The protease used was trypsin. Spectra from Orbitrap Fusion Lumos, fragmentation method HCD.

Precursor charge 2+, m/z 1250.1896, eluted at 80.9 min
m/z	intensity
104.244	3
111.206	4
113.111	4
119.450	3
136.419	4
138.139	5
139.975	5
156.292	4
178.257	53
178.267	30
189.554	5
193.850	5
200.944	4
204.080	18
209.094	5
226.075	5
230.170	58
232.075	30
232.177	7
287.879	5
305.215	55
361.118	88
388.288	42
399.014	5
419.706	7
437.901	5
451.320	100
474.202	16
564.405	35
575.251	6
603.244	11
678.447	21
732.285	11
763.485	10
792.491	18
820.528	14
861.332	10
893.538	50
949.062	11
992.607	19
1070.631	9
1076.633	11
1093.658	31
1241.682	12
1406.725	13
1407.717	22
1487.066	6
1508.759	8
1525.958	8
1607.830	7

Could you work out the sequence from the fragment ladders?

The 2+ precursor ion, m/z 1250.1896, has neutral mass 2498.365 Da.

Reading the y ions from the C-terminus, with water plus a proton (19.018) as the start:
y1 451.320: +432.302 = K(+304.21)
y2 564.405: +113.085 = L/I
y3 678.447: +114.042 = N
y4 792.491: +114.044 = N
y5 893.538: +101.047 = T
y6 992.607: +99.069 = V
y7 1093.658: +101.051 = T
y8 1525.958: +432.300 = K(+304.21)
Delta mass, final y ion to intact peptide (MH+): 973.41 = unidentified residues

b series, read from the N-terminus, starting from a proton (1.007):
b2 232.075: +231.068 = maybe A + C(+57.02); order not shown
b3 361.118: +129.043 = E
b4 474.202: +113.084 = L/I
b5 603.244: +129.042 = E
b6 732.285: +129.041 = E
b7 861.332: +129.047 = E
b9 1406.725: +545.393 = maybe K(+304.21) + L/I; order not shown

Joining the ladders at b 861.332 and y 1525.958: 113.09 = L/I

Putting the steps together: [231.068]ELEEELK(tmtpro)TVTNNLK(tmtpro). This is not a full sequence. L is written for L/I.

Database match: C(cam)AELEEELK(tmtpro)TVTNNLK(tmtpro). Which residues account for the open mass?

231.068: C(cam)A, 231.068 by calculation
Peptide mass: 2498.355 Da (calculated).

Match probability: 99%
Interpreted peaks: a2 204.08, b2 232.08, whole tag 305.22, b3 361.12, y1 451.32, b4 474.20, y2 564.41, a5 575.25, b5 603.24, y3 678.45, b6 732.29, y8++ 763.49, y4 792.49, b7 861.33, y5 893.54, y11++ 949.06, y6 992.61, y7-NH3 1076.63, y7 1093.66, prec-NH3++ 1241.68, b9 1406.73, b9 M+1 1407.72, y8 1525.96